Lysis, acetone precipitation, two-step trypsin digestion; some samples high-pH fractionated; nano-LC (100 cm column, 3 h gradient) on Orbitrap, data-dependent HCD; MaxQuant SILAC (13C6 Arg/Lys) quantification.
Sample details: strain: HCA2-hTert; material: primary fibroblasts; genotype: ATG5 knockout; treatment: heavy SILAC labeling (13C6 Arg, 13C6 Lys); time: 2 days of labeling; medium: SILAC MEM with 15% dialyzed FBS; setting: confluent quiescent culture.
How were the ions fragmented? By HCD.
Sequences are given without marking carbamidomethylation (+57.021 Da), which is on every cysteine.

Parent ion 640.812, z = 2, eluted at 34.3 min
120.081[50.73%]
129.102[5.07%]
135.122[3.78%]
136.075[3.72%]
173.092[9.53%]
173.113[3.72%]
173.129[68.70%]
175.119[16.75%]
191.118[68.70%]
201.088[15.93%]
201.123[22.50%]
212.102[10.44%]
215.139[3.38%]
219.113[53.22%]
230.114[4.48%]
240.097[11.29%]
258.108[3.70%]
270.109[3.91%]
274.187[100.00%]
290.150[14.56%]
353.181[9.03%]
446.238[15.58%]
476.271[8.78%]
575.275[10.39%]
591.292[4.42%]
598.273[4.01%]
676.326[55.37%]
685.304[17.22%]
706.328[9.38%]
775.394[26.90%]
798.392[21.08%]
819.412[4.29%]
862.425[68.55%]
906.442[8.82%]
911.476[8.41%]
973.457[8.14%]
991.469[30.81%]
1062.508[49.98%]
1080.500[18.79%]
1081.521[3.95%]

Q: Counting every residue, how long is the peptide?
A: Number of residues: 12.

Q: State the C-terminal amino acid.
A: R = arginine.

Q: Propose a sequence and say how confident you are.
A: AFAESVTEGDVR (confidence 0.99)

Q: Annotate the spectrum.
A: 175.119 (y1) | 274.187 (y2) | 446.238 (y4) | 575.275 (y5) | 676.326 (y6) | 775.394 (y7) | 862.425 (y8) | 991.469 (y9) | 1062.508 (y10) | 219.113 (b2) | 290.150 (b3) | 973.457 (y9-H2O) | 191.118 (a2) | 173.092 (internal-AE-CO) | 173.129 (internal-VT-CO) | 201.088 (internal-AE) | 201.123 (internal-VT) | 120.081 (Imm-F)

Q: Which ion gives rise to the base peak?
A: Assignment for m/z 274.187: y2, i.e. the last 2 residues (VR), charge 1+.

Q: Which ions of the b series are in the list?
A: b2 and b3.

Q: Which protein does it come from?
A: Dihydrolipoyllysine-residue succinyltransferase component of 2-oxoglutarate dehydrogenase complex, mitochondrial (DLST, P36957), residues 77 to 88.

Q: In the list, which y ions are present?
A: y1, y2, y4, y5, y6, y7, y8, y9 and y10.